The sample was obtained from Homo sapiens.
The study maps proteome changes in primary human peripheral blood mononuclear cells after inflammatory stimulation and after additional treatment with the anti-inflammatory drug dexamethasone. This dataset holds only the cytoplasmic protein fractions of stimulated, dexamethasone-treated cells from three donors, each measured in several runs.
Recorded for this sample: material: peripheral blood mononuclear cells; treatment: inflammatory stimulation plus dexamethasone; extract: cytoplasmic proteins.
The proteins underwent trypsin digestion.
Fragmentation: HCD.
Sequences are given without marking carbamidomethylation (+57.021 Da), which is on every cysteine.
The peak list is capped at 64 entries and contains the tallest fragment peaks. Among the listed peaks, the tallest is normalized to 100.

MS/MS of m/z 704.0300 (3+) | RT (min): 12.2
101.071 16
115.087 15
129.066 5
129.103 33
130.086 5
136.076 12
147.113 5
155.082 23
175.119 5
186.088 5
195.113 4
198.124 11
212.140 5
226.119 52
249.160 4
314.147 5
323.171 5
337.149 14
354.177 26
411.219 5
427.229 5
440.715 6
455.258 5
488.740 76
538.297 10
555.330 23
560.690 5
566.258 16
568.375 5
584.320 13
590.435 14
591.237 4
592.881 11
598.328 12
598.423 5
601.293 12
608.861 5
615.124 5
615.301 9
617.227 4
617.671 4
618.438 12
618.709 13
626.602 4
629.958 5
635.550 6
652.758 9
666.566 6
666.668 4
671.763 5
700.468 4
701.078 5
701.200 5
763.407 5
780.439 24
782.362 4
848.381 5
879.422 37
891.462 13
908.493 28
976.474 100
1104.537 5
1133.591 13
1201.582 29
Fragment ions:
Imm-Q	101.071
internal GA	129.066
y1-H2O	129.103
y1-NH3	130.086
Imm-Y	136.076
y1	147.113
internal PG	155.082
internal GQ	186.088
internal PP	195.113
internal QP-CO	198.124
internal QP	226.119
internal GQQ	314.147
internal PPQ	323.171
internal QQP	354.177
y3	411.219
internal IGQQ	427.229
y8²⁺	488.740
b5-NH3	538.297
b5	555.330
internal PPQQD	566.258
y11²⁺	601.293
b7-NH3	763.407
b7	780.439
y6	782.362
y7	879.422
b8-NH3	891.462
b8	908.493
y8	976.474
y10	1104.537
b11	1133.591
y11	1201.582
Possible sequences:
1) KIGQQPQQPGAPPQQDYTK as its M+1 isotope [probable, 90%]
PTMs: none
Cleavages seen: 9 of 18
From protein: Far upstream element-binding protein 2 (KHSRP, Q92945)
Location: 628-646
Protein's organism: Homo sapiens
Order taken from the database: K1-Q5, P6-Q7, G10-A11, Q14-D16, Y17-T18